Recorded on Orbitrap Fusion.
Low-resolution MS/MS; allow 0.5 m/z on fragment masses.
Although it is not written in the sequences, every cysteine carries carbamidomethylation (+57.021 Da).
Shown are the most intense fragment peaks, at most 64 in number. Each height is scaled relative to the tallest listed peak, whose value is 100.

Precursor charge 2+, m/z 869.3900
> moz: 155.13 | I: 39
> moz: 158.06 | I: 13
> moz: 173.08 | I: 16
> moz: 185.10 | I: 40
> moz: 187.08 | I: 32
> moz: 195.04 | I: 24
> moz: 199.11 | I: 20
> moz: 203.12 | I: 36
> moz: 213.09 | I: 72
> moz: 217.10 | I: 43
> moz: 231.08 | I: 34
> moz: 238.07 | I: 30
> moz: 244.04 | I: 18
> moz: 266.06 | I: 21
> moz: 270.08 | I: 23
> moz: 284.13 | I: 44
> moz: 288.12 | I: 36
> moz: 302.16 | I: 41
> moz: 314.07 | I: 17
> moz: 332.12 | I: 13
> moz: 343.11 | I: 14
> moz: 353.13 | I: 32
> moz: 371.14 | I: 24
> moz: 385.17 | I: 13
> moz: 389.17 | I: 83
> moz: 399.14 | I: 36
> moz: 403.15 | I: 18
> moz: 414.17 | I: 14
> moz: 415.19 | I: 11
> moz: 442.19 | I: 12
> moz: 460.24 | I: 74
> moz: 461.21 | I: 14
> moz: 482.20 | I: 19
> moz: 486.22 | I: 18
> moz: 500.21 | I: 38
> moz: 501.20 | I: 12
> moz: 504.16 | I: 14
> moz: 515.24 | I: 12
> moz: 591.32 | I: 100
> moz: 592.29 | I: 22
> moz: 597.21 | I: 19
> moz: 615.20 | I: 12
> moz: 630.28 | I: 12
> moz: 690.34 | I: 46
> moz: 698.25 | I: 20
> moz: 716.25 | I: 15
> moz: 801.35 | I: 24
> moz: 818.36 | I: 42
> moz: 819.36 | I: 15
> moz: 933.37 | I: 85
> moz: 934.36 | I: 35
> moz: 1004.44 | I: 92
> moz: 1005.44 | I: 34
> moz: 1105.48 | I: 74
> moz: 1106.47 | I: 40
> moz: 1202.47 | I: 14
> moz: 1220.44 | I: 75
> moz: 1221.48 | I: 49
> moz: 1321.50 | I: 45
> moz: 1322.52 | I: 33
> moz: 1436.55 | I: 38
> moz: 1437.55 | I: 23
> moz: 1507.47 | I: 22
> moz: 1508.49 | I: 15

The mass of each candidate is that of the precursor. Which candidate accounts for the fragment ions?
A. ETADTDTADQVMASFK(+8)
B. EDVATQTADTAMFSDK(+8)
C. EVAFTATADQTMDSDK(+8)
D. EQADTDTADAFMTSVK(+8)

A: ETADTDTADQVMASFK(+8). Matched b and y ions by option: 15 for A, 6 for B, 2 for C and 3 for D.

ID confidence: 0.99
Annotation: y5 at 591.32; y9 at 1004.44; y8 at 933.37; y3 at 389.17; y11 at 1220.44; y10 at 1105.48; y4 at 460.24; b2-H2O at 213.09; y11 isotope at 1221.48; y6 at 690.34; y12 at 1321.50; b3-H2O or y2-H2O at 284.13; y7 at 818.36; y2 at 302.16; y10 isotope at 1106.47; y1 at 155.13; y13 or b14 at 1436.55; b5-H2O at 500.21; a2 at 203.12; b4-H2O at 399.14; y8 isotope at 934.36; b2 at 231.08; y9 isotope at 1005.44; y12 isotope at 1322.52; y7-NH3 at 801.35; y3-H2O at 371.14; y5 isotope at 592.29; y7 isotope at 819.36; b7-H2O at 716.25; y4 isotope at 461.21; y11-H2O at 1202.47; y4-H2O at 442.19; b6-H2O at 615.20; b5-H2O isotope at 501.20